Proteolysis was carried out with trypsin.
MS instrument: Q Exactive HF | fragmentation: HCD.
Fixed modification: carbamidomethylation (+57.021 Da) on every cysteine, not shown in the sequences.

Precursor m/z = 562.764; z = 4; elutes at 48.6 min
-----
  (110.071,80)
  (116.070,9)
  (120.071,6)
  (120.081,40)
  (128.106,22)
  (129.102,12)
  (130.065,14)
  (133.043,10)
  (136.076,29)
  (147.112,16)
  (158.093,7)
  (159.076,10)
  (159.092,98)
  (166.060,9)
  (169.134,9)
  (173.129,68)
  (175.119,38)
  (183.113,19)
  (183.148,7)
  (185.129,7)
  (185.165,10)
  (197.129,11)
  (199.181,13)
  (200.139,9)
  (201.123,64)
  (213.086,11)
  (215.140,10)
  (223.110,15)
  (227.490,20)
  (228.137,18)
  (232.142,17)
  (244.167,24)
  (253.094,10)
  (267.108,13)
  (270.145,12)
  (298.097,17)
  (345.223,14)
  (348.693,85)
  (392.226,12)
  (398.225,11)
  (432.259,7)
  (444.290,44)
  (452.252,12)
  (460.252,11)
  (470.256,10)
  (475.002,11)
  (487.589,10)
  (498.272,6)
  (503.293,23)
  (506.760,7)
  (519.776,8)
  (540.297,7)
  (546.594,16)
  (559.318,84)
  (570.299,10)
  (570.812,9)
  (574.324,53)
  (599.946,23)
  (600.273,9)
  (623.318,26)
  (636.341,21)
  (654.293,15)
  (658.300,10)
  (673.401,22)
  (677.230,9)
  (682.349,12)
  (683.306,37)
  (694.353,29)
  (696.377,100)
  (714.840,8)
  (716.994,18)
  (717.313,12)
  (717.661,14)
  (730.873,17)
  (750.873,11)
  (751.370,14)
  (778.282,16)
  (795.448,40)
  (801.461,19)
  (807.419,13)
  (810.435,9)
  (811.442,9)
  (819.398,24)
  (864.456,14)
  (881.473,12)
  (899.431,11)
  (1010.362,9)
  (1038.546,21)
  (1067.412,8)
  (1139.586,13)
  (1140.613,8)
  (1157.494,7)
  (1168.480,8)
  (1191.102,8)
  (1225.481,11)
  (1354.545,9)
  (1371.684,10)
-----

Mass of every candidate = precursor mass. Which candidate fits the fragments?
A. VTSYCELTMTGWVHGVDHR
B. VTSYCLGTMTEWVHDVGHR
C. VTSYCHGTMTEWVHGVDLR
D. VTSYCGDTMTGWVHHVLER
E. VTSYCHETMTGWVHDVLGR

Answer: E

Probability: 99%
Assignments: 110.071 is imm. H | 133.043 is imm. C(cam) | 136.076 is imm. Y | 158.093 is y1-17 | 159.076 is int(TG) | 159.092 is imm. W | 173.129 is a2 | 175.119 is y1 | 183.113 is b2-18 | 201.123 is b2 | 232.142 is y2 | 253.094 is int(HD) | 267.108 is int(HE) | 270.145 is b3-18 | 298.097 is int(CH) | 345.223 is y3 | 348.693 is y6^2 | 398.225 is y7^2 | 444.290 is y4 | 519.776 is y9^2 | 546.594 is y14^3 | 559.318 is y5 | 570.299 is y10^2 | 599.946 is y15^3 | 654.293 is y16^3 | 683.306 is y17^3 | 696.377 is y6 | 716.994 is y18^3 | 750.873 is y13^2 | 751.370 is y13^2 M+1 | 795.448 is y7 | 819.398 is y14^2 | 1038.546 is y9 | 1139.586 is y10 | 1371.684 is y12
Another precursor seems to contribute: IINEPTAAAIAYGLDR, 3+, precursor 563.30. Ions: 460.252 is y4 | 623.318 is y5 | 694.353 is y6 | 810.435 is b8 | 881.473 is b9